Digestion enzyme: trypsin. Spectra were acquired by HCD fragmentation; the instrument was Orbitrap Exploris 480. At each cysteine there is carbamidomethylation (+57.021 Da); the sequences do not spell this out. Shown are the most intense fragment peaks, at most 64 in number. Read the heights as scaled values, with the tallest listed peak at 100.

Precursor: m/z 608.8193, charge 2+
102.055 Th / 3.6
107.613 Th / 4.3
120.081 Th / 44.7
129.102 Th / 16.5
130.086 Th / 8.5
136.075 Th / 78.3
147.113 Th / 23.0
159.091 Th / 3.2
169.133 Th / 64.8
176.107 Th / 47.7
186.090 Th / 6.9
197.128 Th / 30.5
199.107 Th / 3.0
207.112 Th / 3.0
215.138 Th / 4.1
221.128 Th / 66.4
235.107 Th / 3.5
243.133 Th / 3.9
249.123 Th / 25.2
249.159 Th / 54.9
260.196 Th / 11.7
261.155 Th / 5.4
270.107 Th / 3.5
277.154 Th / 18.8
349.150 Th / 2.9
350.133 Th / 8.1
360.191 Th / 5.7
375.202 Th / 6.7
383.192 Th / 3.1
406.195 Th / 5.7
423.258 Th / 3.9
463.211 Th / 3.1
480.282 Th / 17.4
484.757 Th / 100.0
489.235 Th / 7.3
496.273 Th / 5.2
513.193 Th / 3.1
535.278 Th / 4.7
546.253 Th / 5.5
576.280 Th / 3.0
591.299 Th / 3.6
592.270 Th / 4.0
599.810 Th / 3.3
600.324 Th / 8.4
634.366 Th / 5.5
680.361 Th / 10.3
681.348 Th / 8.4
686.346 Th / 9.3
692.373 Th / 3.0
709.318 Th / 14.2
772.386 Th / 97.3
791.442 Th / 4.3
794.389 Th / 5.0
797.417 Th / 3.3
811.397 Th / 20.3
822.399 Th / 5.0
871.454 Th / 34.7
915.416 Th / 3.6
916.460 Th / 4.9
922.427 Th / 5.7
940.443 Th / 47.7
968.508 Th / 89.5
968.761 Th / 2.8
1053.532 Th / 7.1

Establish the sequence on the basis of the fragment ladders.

The 2+ precursor at m/z 608.8193 corresponds to a neutral mass of 1215.624 Da.

y-ion series, C-terminus onward, starting at 19.018 (water plus a proton):
y1 147.113: +128.095 = K
y2 260.196: +113.083 = L/I
y3 423.258: +163.062 = Y
y4 480.282: +57.024 = G
y6 772.386: +292.104 = a gap that may be E + Y (this step gives no order)
y7 871.454: +99.068 = V
y8 968.508: +97.054 = P
Spacing between the final y ion and MH+: 248.12 = a gap that may be F + T (this step gives no order)

These singly charged ions give only part of the sequence: <gap 248.12>PV<gap 292.104>GYLK. Leu and Ile weigh the same, so both are written L.

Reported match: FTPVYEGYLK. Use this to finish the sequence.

FT weighs 248.116, for the gap of 248.12.
YE weighs 292.106, for the gap of 292.104.
Total: 1215.618 Da calculated, 1215.624 Da from the precursor.

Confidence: 90%
Peak identities: 102.055 immonium E | 120.081 immonium F | 129.102 y(1)-18 | 130.086 y(1)-17 | 136.075 immonium Y | 147.113 y(1) | 169.133 PV-28 internal | 197.128 PV internal | 199.107 TP internal | 221.128 a(2) | 249.123 b(2) | 249.159 YL-28 internal | 260.196 y(2) | 277.154 YL internal | 350.133 YEG internal | 360.191 PVY internal | 423.258 y(3) | 480.282 y(4) | 484.757 y(8)^2 | 489.235 PVYE internal | 513.193 YEGY internal | 535.278 y(9)^2 | 546.253 PVYEG internal | 599.810 prec-18^2 | 709.318 PVYEGY internal | 772.386 y(6) | 871.454 y(7) | 968.508 y(8)